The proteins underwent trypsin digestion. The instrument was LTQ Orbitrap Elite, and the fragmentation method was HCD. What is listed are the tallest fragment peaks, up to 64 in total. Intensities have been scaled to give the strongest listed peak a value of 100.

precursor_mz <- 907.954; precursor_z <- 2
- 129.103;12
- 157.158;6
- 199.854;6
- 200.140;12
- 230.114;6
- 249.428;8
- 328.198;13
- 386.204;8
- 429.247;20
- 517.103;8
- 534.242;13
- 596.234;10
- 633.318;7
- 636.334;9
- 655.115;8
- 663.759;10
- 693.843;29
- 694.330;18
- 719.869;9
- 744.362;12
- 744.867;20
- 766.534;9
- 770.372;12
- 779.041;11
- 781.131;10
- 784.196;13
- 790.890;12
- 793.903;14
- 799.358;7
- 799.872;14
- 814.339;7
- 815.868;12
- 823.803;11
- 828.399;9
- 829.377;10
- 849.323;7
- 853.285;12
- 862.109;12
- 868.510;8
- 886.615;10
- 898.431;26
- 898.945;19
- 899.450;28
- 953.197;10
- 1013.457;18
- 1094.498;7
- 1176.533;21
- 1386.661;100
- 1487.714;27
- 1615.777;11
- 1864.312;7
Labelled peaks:
| m/z | ion |
|---|---|
| 534.24 | y5 |
| 633.32 | y6 |
| 770.37 | y7 |
| 898.43 | y8 |
| 1013.46 | y9 |
| 1176.53 | y10 |
| 1386.66 | y12 |
| 693.84 | y12++ |
| 1487.71 | y13 |
| 744.36 | y13++ |
| 1615.78 | y14 |
| 200.14 | b2 |
| 328.20 | b3 |
| 429.25 | b4 |
| 799.87 | y14-NH3++ |
| 898.95 | precursor-H2O++ |
| 899.45 | precursor-NH3++ |
| 230.11 | internal QT |
| 744.87 | y13++ M+1 |
ID: AKQTPLYDQHVAC(+57.02)GAR - 0.99
Formula: C77H123N25O24S
Bond coverage: 9 of 15
Observed mass: 1813.893 Da
Order not shown by the fragments: A1-K2, P5-L6, A12-R16